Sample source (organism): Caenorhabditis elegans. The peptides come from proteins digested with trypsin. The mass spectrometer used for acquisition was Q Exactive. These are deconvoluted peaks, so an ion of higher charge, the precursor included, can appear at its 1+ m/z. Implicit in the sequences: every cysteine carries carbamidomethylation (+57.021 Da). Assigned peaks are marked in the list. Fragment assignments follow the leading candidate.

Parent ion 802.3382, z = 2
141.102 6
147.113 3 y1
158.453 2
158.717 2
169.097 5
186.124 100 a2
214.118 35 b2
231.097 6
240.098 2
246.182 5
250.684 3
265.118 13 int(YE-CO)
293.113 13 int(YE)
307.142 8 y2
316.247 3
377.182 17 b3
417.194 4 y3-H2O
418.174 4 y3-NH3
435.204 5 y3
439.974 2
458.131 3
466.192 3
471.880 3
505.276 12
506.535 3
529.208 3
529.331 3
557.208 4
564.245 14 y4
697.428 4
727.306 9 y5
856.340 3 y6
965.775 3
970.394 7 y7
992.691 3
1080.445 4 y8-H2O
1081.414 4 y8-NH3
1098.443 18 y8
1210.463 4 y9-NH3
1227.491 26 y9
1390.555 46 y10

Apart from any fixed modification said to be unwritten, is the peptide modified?
No modifications to list.

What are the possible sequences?
NVYEQNEYEQCK
Posterior probability: 99%

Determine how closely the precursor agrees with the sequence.
We calculate m/z 802.3383, so the error is -0.1 ppm.

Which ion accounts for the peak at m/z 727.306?
m/z 727.306 is identified as y5, representing the last 5 residues (YEQCK), charge 1+.

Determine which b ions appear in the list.
b2 and b3.